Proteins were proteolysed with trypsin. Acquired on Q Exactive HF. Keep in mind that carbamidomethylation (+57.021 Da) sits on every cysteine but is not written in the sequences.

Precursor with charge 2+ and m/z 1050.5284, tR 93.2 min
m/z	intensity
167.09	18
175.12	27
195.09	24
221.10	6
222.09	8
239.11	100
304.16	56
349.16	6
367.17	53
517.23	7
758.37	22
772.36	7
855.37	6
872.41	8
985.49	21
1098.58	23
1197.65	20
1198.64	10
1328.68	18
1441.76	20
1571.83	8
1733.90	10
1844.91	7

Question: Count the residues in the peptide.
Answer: Length: 17 residues.

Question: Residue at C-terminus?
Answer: Arginine, R.

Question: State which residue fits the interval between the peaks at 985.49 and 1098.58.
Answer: The match is leucine or isoleucine (L/I): gap 113.09, residue mass 113.08.

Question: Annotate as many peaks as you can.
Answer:
m/z 175.12: y1+
m/z 304.16: y2+
m/z 758.37: y6+
m/z 872.41: y7+
m/z 985.49: y8+
m/z 1098.58: y9+
m/z 1197.65: y10+
m/z 1328.68: y11+
m/z 1441.76: y12+
m/z 1733.90: y14+
m/z 239.11: b2+
m/z 367.17: b3+
m/z 772.36: b6+
m/z 855.37: y7-NH3+
m/z 1844.91: y15-NH3+
m/z 221.10: b2-H2O+
m/z 349.16: b3-H2O+

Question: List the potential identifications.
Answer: THQYELMVILNPEIDER
Confidence: very strong, 99%

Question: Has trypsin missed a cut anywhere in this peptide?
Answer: It has none.

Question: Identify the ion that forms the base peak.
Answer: m/z 239.11 is labelled b2+, which refers to the first 2 residues (TH), charge 1+.